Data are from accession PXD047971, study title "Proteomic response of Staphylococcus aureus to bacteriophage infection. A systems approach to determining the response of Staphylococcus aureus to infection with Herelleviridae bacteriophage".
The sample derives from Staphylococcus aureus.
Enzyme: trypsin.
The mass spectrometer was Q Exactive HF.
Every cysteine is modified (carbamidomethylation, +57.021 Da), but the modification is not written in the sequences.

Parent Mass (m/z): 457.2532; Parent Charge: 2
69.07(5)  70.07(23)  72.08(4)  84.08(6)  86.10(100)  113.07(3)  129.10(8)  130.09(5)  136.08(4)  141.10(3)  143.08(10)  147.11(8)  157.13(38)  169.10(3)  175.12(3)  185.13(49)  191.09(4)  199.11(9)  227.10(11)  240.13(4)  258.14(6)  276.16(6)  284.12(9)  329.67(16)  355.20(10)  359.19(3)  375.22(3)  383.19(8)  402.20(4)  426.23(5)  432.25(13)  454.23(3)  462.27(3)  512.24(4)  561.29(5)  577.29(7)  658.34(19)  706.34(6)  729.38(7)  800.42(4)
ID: IAAPEGVEK, near certain, 99%
PTMs: none | Precursor mass error: +0.2 ppm | Matched intensity: 87% | From protein: Uracil phosphoribosyltransferase (upp, P67395) | Location: 161-169 | Organism: Staphylococcus aureus
Annotated peaks: 70.07 -> Imm-P, 72.08 -> Imm-V, 84.08 -> Imm-K-17, 86.10 -> Imm-L/I, 129.10 -> y(1)-18, 130.09 -> y(1)-17, 141.10 -> AP-28 internal, 143.08 -> AA internal, 147.11 -> y(1), 157.13 -> a(2), 169.10 -> AP internal, 185.13 -> b(2), 199.11 -> PE-28 internal, 227.10 -> PE internal, 240.13 -> AAP internal, 258.14 -> y(2)-18, 276.16 -> y(2), 284.12 -> PEG internal, 329.67 -> y(6)^2, 375.22 -> y(3), 383.19 -> PEGV internal, 432.25 -> y(4), 512.24 -> PEGVE internal, 561.29 -> y(5), 658.34 -> y(6), 729.38 -> y(7), 800.42 -> y(8)